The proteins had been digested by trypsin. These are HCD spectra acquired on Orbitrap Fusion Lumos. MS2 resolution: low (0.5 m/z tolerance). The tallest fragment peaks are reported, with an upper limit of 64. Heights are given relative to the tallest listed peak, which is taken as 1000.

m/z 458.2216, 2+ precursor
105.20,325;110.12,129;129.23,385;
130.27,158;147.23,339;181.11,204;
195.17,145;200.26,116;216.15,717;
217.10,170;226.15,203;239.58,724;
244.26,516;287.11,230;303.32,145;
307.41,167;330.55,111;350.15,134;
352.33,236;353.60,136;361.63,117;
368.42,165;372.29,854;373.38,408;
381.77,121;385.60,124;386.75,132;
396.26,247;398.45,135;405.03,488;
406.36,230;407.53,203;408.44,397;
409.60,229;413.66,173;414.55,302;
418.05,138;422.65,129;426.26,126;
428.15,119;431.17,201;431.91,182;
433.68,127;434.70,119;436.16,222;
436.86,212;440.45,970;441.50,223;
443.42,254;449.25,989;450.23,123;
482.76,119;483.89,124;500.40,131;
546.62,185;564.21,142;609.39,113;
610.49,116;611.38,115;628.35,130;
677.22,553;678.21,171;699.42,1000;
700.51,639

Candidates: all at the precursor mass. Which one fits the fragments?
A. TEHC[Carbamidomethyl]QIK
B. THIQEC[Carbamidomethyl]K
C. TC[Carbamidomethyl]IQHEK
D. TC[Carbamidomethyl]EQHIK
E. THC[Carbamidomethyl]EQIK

Answer: B

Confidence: 98%
Peak assignments:
| m/z | ion |
|---|---|
| 147.23 | y1 |
| 307.41 | y2 |
| 436.16 | y3 |
| 564.21 | y4 |
| 677.22 | y5 |
| 352.33 | b3 |
| 609.39 | b5 |
| 129.23 | y1-H2O |
| 449.25 | prec-H2O++ |
| 110.12 | imm(H) |
| 678.21 | y5 isotope |